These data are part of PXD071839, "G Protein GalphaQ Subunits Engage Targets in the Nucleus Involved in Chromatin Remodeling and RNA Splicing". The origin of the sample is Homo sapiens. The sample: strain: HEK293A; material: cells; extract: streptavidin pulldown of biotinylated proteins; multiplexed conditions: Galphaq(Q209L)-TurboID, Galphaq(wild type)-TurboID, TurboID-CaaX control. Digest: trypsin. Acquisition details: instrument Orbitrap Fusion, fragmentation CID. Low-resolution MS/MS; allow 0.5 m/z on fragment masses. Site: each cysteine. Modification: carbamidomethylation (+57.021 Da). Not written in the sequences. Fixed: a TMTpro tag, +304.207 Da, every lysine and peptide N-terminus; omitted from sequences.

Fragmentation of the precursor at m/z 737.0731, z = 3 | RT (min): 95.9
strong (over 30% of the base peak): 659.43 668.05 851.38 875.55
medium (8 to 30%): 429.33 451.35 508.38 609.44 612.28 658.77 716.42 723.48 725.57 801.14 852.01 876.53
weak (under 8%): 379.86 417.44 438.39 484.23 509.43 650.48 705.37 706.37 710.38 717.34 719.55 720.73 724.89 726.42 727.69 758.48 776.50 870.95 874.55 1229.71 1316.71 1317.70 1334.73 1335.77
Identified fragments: 451.35 y1, 508.38 y2, 509.43 y2 isotope, 609.44 y3, 668.05 y10++, 705.37 y4-H2O, 706.37 y4-H2O isotope, 723.48 y4, 758.48 b4-H2O, 776.50 b4, 801.14 b12++, 851.38 b13++ or y5, 870.95 b14-H2O++, 875.55 b5, 876.53 b5 isotope, 1229.71 b9, 1316.71 y10-H2O, 1317.70 y10-NH3, 1334.73 y10, 1335.77 y10 isotope
Peptide call: LEQTVPGAEEQNTGK
Probability: 99%
Mods: only the fixed ones | Precursor mass error: +4.1 ppm | Backbone bonds with an ion: 7 of 14 | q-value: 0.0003 | Protein's organism: Homo sapiens | Neutral mass: 2208.197 Da